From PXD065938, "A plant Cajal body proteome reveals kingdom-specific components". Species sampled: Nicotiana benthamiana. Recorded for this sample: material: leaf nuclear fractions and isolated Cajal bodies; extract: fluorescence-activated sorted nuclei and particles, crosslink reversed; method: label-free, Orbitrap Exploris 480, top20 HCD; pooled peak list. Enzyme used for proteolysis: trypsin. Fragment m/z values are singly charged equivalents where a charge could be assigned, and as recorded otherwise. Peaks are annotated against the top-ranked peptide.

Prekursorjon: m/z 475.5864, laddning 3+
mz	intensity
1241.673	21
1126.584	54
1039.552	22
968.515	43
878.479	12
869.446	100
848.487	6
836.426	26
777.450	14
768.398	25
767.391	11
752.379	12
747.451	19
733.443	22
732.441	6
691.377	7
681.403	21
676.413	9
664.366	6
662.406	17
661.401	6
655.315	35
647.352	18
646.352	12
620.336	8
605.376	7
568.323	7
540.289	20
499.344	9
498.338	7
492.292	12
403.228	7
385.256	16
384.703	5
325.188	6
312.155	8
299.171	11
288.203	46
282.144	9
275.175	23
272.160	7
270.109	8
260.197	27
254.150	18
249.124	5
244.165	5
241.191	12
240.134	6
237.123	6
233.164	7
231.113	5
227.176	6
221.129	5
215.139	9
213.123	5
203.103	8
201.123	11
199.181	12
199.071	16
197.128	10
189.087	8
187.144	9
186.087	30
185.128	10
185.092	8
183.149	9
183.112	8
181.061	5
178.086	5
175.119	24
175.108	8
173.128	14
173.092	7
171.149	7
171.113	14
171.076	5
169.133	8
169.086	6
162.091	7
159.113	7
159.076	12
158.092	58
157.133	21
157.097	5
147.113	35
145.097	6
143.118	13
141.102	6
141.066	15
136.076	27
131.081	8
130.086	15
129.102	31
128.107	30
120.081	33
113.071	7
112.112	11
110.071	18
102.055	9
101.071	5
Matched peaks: y1 = 175.119, y2 = 288.203, y3 = 403.228, y4 = 540.289, y5 = 655.315, y6 = 768.398, y6^2 = 384.703, y7 = 869.446, y8 = 968.515, y9 = 1039.552, y10 = 1126.584, y11^2 = 620.336, b2 = 186.087, b3 = 299.171, b3-NH3 = 282.144, a2 = 158.092, int ALS-H2O = 254.150, int ALS = 272.160, imm H = 110.071
Peptide candidates:
1. NALSAVTIDHDLR, 99%
Molecular formula: C60H101N19O21
Precursor mass error: -3.2 ppm
Explained intensity: 37%
Cleavages seen: 11 of 12
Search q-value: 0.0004
Precursor neutral mass: 1423.737 Da
Order taken from the database: N1-A2